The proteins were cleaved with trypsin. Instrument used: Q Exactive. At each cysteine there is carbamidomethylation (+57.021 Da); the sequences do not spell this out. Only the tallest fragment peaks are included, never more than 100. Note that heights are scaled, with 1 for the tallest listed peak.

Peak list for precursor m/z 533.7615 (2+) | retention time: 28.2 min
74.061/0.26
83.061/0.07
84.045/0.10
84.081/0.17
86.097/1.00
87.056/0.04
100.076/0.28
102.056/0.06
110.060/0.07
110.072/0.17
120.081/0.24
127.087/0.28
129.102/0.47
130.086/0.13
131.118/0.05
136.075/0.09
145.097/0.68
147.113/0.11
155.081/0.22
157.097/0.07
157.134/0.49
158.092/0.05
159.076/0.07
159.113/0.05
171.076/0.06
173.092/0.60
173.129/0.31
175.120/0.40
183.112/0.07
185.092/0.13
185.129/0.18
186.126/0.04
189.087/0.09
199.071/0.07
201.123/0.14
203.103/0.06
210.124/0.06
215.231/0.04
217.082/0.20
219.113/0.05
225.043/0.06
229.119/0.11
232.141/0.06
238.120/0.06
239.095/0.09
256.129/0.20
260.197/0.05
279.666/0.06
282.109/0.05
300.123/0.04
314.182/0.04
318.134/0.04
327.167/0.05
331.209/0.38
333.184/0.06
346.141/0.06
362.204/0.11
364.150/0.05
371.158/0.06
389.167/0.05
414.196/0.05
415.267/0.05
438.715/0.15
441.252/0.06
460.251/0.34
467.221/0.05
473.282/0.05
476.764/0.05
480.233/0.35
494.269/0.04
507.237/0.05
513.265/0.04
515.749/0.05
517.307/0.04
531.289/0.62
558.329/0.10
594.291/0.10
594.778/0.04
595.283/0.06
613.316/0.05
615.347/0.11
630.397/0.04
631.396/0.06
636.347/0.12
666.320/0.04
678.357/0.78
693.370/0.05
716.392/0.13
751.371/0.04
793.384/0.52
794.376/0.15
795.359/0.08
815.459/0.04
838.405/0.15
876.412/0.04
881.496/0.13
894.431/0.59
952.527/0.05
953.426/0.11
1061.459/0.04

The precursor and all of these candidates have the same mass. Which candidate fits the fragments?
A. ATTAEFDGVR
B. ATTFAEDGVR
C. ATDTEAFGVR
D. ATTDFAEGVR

D fits best. The number of matched b and y ions is 5 for A, 5 for B, 6 for C and 9 for D.

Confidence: very strong, 99%
Labelled peaks: imm. T at 74.061, imm. E-18 at 84.045, imm. E at 102.056, imm. F at 120.081, a2 at 145.097, b2-18 at 155.081, y1-17 at 158.092, b2 at 173.092, y1 at 175.120, b3-18 at 256.129, y3-17 at 314.182, y3 at 331.209, internal TDF-18 at 346.141, internal TDF at 364.150, b4-18 at 371.158, b4 at 389.167, y8-18(2+) at 438.715, y4 at 460.251, y5 at 531.289, y6 at 678.357, y7 at 793.384, y8 at 894.431
Likely also present: IDSDYQIGR, charge 2, m/z 533.76; its peaks: b2 at 229.119, y2 at 232.141, y4 at 473.282, y5 at 636.347, y6 at 751.371, y7 at 838.405, y8 at 953.426